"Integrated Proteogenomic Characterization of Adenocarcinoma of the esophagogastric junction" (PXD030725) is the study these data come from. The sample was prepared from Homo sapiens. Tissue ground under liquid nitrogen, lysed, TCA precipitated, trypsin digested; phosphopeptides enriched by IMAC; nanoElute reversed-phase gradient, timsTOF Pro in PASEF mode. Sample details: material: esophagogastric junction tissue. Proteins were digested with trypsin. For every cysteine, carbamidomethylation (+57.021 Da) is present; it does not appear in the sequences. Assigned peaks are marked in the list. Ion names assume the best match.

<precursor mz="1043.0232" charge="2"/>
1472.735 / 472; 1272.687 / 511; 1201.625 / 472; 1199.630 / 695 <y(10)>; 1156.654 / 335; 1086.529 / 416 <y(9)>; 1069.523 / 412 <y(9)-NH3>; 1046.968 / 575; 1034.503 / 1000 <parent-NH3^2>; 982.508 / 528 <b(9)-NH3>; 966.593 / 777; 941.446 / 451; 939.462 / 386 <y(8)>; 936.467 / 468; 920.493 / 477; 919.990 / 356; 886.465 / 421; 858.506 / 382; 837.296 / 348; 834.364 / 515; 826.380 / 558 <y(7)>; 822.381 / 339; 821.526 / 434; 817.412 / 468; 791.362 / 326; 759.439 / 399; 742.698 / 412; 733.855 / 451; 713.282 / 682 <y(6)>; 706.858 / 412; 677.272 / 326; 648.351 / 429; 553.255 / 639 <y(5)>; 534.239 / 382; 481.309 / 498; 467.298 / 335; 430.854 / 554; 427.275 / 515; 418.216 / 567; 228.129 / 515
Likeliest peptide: LNLLCSNALFIICGFDSK (fairly confident)
PTMs: only the fixed ones; Chemical formula: C93H149N23O27S2; Calculated monoisotopic mass: 2084.0435 Da; Bonds covered: 6 of 17; From protein: Gastric triacylglycerol lipase (LIPF, P07098); Residues: 251-268; Species: Homo sapiens; Measured neutral mass: 2084.032 Da